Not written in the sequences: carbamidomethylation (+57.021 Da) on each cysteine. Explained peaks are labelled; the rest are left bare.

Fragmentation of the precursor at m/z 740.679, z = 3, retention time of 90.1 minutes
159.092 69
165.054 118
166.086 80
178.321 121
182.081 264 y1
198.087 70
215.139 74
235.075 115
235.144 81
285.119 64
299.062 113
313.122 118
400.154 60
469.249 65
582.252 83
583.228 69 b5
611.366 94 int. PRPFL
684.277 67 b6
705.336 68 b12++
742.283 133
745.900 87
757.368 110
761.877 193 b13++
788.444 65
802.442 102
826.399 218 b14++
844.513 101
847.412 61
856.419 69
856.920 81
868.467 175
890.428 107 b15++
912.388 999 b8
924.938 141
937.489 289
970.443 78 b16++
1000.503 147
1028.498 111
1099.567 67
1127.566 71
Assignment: AVCHDTLDPRPFLEQCVY
How sure: 99%
Close rivals: none
Modifications: only the fixed ones; Chemical formula: C97H146N26O30S2; Calculated mass: 2219.0140 Da; Explained intensity: 41%; Cleavages seen: 9 of 17; Protein match: IgGFc-binding protein (FCGBP, Q9Y6R7); Species: Homo sapiens; Observed mass: 2219.015 Da; Order taken from the database: A1-D5, L7-D8, P9-F12

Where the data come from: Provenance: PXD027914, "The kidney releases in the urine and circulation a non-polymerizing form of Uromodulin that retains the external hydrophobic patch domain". The specimen is from Homo sapiens. Recorded for this sample: method: Orbitrap Fusion Lumos, chymotrypsin digest, EThcD. The sample was digested using chymotrypsin. Ions fragmented via HCD.